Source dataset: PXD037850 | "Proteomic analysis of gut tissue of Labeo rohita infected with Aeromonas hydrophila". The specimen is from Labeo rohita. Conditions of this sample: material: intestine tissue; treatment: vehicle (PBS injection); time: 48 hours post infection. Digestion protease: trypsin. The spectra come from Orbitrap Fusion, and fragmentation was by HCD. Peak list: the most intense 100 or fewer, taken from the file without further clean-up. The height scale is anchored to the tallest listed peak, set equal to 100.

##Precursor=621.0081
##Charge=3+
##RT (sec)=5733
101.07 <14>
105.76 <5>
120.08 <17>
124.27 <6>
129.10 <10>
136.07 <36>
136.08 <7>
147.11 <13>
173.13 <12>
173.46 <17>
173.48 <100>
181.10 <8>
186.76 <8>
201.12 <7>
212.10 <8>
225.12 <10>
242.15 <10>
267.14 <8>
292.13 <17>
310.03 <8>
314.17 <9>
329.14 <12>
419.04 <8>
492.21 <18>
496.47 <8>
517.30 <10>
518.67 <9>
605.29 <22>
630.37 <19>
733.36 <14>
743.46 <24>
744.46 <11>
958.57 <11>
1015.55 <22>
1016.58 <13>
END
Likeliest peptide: YQEALQLGSQLLQELK - near certain, 99%
Modifications: none | Theoretical neutral mass: 1859.9993 Da | Bond coverage: 9 of 15 | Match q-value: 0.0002 | Precursor neutral mass: 1860.002 Da | Residues the ladder does not order: Y1-Q2, E3-A4, L7-G8, S9-Q10, Q13-L15
Peak labels:
* 136.07 = imm Y
* 743.46 = y6
* 605.29 = b5
* 630.37 = y5
* 492.21 = b4
* 292.13 = b2
* 101.07 = imm Q
* 733.36 = b6
* 147.11 = y1
* 329.14 = int(QEA)
* 958.57 = y8
* 129.10 = y1-H2O
* 517.30 = y4
* 314.17 = int(EAL)